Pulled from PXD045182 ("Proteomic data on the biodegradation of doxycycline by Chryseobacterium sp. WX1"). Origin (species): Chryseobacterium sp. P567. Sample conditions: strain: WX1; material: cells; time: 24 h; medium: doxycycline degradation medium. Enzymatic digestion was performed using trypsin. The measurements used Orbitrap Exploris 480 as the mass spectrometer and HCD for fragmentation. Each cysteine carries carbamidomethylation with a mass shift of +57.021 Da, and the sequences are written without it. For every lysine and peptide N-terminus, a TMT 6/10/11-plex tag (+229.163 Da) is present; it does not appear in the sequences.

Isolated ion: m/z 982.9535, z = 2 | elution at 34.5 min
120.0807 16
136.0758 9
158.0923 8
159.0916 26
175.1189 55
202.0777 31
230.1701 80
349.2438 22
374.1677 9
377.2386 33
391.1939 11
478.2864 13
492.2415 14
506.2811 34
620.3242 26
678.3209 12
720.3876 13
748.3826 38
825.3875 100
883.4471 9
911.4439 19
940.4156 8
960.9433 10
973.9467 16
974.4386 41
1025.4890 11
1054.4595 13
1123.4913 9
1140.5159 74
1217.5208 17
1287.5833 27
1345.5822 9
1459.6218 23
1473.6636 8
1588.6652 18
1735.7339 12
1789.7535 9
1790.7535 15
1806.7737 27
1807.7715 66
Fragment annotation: 175.1189 (y(1)); 391.1939 (y(3)); 492.2415 (y(4)); 678.3209 (y(5)); 825.3875 (y(6)); 940.4156 (y(7)); 1054.4595 (y(8)); 1217.5208 (y(9)); 1345.5822 (y(10)); 1459.6218 (y(11)); 1588.6652 (y(12)); 377.2386 (b(1)); 506.2811 (b(2)); 620.3242 (b(3)); 748.3826 (b(4)); 911.4439 (b(5)); 1025.4890 (b(6)); 1140.5159 (b(7)); 1287.5833 (b(8)); 1473.6636 (b(9)); 158.0923 (y(1)-NH3); 374.1677 (y(3)-NH3); 1123.4913 (b(7)-NH3); 349.2438 (a(1)); 478.2864 (a(2)); 720.3876 (a(4)); 883.4471 (a(5)); 973.9467 (parent-H2O++); 974.4386 (parent-NH3++); 120.0807 (immonium F); 136.0758 (immonium Y); 159.0916 (immonium W); 230.1701 (intact tag)
Proposed peptide: FENQYNDFWTSER (confidence 99%)
Intensity explained: 83%
Bonds covered: 11 of 12
Protein: Endolytic murein transglycosylase (mltG, A0A411DM23)
Position in protein: 175-187
Measured neutral mass: 1963.892 Da